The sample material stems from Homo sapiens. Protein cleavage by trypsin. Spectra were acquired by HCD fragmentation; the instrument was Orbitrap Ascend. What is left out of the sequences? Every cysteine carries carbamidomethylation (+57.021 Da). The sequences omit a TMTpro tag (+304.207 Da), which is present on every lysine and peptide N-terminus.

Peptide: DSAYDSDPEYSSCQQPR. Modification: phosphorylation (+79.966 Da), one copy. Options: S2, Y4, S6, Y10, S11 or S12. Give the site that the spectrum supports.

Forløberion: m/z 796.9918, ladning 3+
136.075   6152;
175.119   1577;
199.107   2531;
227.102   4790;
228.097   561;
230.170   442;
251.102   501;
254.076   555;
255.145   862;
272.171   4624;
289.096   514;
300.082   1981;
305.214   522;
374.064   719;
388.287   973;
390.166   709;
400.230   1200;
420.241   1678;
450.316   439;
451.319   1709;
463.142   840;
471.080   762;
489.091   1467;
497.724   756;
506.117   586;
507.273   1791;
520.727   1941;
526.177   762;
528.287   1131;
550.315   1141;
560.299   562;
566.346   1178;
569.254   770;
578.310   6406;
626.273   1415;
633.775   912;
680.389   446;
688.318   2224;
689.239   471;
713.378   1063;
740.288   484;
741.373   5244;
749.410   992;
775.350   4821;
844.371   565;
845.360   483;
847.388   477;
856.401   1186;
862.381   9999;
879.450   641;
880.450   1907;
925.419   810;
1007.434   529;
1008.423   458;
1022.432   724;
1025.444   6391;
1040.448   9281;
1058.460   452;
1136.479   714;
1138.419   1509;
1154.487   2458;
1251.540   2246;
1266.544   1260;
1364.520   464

Checked against b4 at 741.373 and b5 at 856.401: S6 fits, no fit for Y4. Take b2 at 507.273, b3 at 578.310 and b4 at 741.373: this evidence fits S6 and not S2. y8 at 1025.444, y9 at 1154.487 and y10 at 1251.540: consistent with S6, not with Y10. DSAYDS(ph)DPEYSSCQQPR, with S6 as the site.

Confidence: confident
Marked peaks: 175.119 y1, 272.171 y2, 400.230 y3, 528.287 y4, 688.318 y5, 775.350 y6, 862.381 y7, 1025.444 y8, 1154.487 y9, 1251.540 y10, 626.273 y10++, 420.241 b1, 507.273 b2, 578.310 b3, 741.373 b4, 856.401 b5, 1138.419 b7, 1364.520 b9, 255.145 y2-NH3, 844.371 y7-H2O, 845.360 y7-NH3, 1007.434 y8-H2O, 1008.423 y8-NH3, 1136.479 y9-H2O, 560.299 b3-H2O, 925.419 b6-H3PO4, 1040.448 b7-H3PO4, 1266.544 b9-H3PO4, 550.315 a3, 713.378 a4, 199.107 internal PE-CO, 227.102 internal PE, 251.102 internal YS, 289.096 internal CQ, 390.166 internal PEY, 136.075 imm Y, 305.214 whole tag